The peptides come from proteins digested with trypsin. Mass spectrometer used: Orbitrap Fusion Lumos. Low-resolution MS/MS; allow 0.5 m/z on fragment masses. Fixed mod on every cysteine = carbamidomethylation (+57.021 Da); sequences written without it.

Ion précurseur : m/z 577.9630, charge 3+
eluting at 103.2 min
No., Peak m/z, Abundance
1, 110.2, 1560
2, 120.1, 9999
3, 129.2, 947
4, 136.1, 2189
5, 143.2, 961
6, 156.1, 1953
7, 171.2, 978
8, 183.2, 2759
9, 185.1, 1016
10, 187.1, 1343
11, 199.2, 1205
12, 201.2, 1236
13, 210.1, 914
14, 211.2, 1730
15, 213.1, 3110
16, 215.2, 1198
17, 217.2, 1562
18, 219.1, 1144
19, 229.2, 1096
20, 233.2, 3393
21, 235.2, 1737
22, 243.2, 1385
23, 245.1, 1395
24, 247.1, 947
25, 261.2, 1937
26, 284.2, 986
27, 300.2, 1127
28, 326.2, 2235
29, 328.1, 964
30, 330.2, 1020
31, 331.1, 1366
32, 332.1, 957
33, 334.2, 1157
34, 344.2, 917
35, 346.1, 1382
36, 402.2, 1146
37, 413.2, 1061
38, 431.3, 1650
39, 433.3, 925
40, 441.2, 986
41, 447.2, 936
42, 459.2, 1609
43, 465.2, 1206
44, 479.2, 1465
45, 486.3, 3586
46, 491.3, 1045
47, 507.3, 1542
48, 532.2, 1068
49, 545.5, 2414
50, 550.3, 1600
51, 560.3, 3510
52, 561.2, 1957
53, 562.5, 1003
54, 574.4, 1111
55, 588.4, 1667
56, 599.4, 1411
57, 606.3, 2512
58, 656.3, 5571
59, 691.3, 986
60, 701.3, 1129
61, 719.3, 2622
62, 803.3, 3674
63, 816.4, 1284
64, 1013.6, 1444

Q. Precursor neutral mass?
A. Evaluating 3 × (m/z − 1.00728) gives 1730.867 Da.

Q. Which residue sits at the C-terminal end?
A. H, that is, histidine.

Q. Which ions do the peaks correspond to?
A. 156.1: y1 | 213.1: y2 | 326.2: y3 | 486.3: y4 | 599.4: y5 | 300.2: y5(2+) | 656.3: y6 | 803.3: y7 | 402.2: y7(2+) | 1013.6: y9 | 507.3: y9(2+) | 261.2: b2 | 491.3: b4 | 606.3: b5 | 719.3: b6 | 816.4: b7 | 465.2: b8(2+) | 701.3: b6-H2O | 233.2: a2 | 691.3: a6 | 110.2: imm H | 120.1: imm F

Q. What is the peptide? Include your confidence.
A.
1) FLETDIPLFGICLGH, secure

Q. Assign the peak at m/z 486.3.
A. The peak at m/z 486.3 is assigned to y4, which represents the last 4 residues (CLGH), charge 1+.